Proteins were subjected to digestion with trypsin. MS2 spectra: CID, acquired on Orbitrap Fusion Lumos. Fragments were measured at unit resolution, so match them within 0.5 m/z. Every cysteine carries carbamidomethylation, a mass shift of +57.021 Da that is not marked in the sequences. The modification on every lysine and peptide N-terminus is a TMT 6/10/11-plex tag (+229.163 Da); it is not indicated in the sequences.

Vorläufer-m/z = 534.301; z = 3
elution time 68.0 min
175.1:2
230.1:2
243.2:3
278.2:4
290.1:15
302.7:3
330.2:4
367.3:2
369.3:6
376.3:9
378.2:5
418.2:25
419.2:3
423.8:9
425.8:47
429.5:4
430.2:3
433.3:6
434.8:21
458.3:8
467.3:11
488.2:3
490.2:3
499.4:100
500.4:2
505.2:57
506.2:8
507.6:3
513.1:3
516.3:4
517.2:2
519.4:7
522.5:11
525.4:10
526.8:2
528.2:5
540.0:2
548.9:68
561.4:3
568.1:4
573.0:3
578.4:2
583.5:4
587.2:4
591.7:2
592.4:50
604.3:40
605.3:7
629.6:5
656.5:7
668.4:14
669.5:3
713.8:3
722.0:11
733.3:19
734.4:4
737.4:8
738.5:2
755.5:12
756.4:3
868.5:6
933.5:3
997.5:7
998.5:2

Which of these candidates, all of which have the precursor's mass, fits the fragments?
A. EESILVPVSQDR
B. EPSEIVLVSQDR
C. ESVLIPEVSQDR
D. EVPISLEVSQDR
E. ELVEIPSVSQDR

Candidate D, EVPISLEVSQDR. b and y ions that find a matching peak: 8 for A, 8 for B, 11 for C, 16 for D and 7 for E.

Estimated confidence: very high, 99%
Fragment ions:
- y(1), 175.1
- y(2), 290.1
- y(6)++, 367.3
- y(3), 418.2
- y(3) M+1, 419.2
- y(7)++, 423.8
- b(6)-H2O++, 425.8
- a(2), 430.2
- b(6)++, 434.8
- b(2), 458.3
- y(8)++, 467.3
- y(4)-NH3, 488.2
- b(7)++, 499.4
- y(4), 505.2
- y(4) M+1, 506.2
- b(8)++, 548.9
- b(9)++, 592.4
- y(5), 604.3
- y(5) M+1, 605.3
- b(4), 668.4
- b(4) M+1, 669.5
- y(6), 733.3
- y(6) M+1, 734.4
- b(5)-H2O, 737.4
- b(5)-H2O M+1, 738.5
- b(5), 755.5
- b(5) M+1, 756.4
- b(6), 868.5
- y(8), 933.5
- b(7), 997.5
- b(7) M+1, 998.5